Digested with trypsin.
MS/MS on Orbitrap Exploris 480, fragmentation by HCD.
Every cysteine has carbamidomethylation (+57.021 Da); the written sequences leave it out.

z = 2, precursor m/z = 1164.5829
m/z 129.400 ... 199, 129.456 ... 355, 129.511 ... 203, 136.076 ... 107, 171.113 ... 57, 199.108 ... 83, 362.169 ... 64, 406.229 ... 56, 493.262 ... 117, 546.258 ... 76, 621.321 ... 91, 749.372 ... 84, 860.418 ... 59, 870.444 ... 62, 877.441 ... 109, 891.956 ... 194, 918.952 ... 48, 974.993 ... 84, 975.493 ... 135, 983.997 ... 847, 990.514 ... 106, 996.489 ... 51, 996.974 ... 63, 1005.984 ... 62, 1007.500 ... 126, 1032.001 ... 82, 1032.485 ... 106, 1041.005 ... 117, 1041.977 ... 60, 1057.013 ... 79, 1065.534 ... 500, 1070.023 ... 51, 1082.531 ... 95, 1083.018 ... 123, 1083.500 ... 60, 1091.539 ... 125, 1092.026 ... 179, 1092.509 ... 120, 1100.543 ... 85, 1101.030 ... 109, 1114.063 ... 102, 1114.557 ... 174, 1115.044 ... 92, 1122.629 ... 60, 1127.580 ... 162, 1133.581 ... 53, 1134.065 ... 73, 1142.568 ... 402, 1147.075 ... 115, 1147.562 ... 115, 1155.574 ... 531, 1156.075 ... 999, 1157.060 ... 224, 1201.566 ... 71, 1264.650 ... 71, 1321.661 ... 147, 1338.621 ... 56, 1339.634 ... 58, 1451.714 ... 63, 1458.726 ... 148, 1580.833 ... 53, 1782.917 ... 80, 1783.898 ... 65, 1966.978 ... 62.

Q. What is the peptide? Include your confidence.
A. TPYPSPNIHGHHLQQQSSATK (prob. 0.99)

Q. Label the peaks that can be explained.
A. y4 (406.229); y5 (493.262); y6 (621.321); y7 (749.372); y8 (877.441); y9 (990.514); y10 (1127.580); y11 (1264.650); y12 (1321.661); y13 (1458.726); y16 (1782.917); y16++ (891.956); y18 (1966.978); y18++ (983.997); y19++ (1065.534); y20++ (1114.063); b2 (199.108); b3 (362.169); b5 (546.258); b8 (870.444); b9 (1007.500); b11 (1201.566); b12 (1338.621); b13 (1451.714); b19++ (1041.005); b20++ (1091.539); y8-NH3 (860.418); y18-H2O++ (974.993); y18-NH3++ (975.493); y19-NH3++ (1057.013); b18-H2O++ (996.489); b18-NH3++ (996.974); b19-H2O++ (1032.001); b19-NH3++ (1032.485); b20-H2O++ (1082.531); b20-NH3++ (1083.018); a2 (171.113); precursor-H2O++ (1155.574); precursor-NH3++ (1156.075); Y immonium (136.076); y20++ isotope (1114.557); b12 isotope (1339.634)

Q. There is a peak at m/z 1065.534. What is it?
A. What appears at m/z 1065.534 is y19++, namely the last 19 residues (YPSPNIHGHHLQQQSSATK), charge 2+.

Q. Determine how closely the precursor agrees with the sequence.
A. Computed m/z 1164.5776, giving +4.5 ppm error.

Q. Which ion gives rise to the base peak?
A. At m/z 1156.075 the ion is precursor-NH3++, which denotes the whole peptide after loss of ammonia.